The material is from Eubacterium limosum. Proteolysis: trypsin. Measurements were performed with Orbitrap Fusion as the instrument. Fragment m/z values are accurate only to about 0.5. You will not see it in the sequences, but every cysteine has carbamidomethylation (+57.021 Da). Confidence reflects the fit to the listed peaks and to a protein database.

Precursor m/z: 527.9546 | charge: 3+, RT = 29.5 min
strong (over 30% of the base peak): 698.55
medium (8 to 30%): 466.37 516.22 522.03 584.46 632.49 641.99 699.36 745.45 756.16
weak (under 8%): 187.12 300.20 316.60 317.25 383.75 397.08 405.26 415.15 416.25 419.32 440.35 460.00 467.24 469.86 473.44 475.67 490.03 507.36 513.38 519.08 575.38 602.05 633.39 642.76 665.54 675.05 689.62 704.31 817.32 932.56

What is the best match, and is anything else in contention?
ADLDAHLTLTDVAVK (99%)

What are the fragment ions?
b2 (187.12); y3 (317.25); b4 (415.15); b8++ (419.32); y13+++ (466.37); y5-H2O (513.38); p-H2O+++ (522.03); y11++ (584.46); y6 (632.49); y12++ (641.99); y13++ (698.55); y7 (745.45); y14++ (756.16); b9-H2O (932.56)

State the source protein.
Dipeptide epimerase (B2M23_13700, A0AAC9W3Q7), residues 317 to 331; it is shared, with other genes numbering 1.